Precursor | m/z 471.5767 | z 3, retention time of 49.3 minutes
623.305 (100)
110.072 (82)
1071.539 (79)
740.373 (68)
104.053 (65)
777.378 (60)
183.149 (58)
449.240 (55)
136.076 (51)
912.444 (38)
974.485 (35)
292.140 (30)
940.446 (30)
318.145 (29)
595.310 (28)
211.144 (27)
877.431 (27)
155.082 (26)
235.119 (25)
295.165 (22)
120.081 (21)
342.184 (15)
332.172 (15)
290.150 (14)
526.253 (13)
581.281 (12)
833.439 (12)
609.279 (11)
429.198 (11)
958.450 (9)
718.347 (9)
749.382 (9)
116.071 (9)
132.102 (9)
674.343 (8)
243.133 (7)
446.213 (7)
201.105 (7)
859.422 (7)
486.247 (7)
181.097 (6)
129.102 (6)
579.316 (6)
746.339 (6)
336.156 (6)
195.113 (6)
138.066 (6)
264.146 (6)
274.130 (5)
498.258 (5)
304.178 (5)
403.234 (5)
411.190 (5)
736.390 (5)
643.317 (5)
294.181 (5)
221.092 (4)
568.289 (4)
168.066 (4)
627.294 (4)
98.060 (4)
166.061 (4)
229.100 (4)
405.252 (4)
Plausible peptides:
- MPLPPHPGHPGYI - secure
Theoretical neutral mass: 1411.7071 Da
Mass error: +0.8 ppm
Intensity explained: 71%
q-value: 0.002
Neutral mass: 1411.708 Da
Order taken from the database: M1-P2, G8-H9, P10-G11
Peak labels:
| m/z | ion |
|---|---|
| 104.05 | Imm-M |
| 110.07 | Imm-H |
| 132.10 | y1+ |
| 136.08 | Imm-Y |
| 155.08 | internal PG |
| 183.15 | internal PL-CO |
| 195.11 | internal PP |
| 201.11 | a2+ |
| 211.14 | internal PL |
| 221.09 | internal GY |
| 229.10 | b2+ |
| 235.12 | internal PH |
| 292.14 | internal HPG |
| 295.17 | y2+ |
| 318.15 | internal PGY |
| 332.17 | internal PPH |
| 342.18 | b3+ |
| 405.25 | internal PLPP |
| 429.20 | internal HPGH |
| 446.21 | internal PGHPG |
| 449.24 | y4+ |
| 486.25 | internal PPHPG |
| 526.25 | internal PHPGH |
| 609.28 | internal PGHPGY |
| 623.31 | internal PPHPGH |
| 643.32 | y6+ |
| 740.37 | y7+ |
| 877.43 | y8+ |
| 974.49 | y9+ |
| 1071.54 | y10+ |

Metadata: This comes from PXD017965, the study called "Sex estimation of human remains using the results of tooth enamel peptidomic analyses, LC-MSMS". This one is from Homo sapiens. Enzyme: none (no digestion step). Instrument used: Q Exactive.